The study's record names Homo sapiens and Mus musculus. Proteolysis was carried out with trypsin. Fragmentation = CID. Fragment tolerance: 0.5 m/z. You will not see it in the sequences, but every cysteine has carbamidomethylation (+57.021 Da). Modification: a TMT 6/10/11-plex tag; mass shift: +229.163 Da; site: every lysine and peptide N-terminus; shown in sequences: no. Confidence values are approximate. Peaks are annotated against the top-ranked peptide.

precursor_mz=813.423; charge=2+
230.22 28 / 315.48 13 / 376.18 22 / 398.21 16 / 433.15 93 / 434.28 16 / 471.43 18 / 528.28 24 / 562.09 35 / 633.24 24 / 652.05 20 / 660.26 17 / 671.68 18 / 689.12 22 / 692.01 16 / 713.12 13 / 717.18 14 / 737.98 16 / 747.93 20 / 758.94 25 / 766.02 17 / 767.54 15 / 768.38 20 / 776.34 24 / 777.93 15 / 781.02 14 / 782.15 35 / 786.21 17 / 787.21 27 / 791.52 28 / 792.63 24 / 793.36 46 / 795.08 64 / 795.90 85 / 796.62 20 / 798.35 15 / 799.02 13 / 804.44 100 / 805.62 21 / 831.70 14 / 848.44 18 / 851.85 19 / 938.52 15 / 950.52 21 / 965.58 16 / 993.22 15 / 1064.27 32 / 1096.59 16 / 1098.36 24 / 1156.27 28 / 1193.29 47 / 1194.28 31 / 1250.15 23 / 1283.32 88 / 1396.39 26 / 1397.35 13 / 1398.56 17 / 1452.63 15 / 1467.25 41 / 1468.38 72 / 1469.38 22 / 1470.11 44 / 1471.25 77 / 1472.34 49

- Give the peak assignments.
    376.18 y(1)
  433.15 y(2)
  434.28 y(2) 13C
  528.28 b(4)
  562.09 y(3)
  633.24 y(4)
  660.26 a(5)
  804.44 p-H2O^2
  938.52 y(7)
  993.22 b(8)
  1064.27 b(9)
  1098.36 y(8)
  1193.29 b(10)
  1194.28 b(10) 13C
  1283.32 y(11)

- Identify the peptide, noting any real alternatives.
  LGAGCSSMAEGK - firm

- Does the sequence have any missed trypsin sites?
  Missed cleavages: none.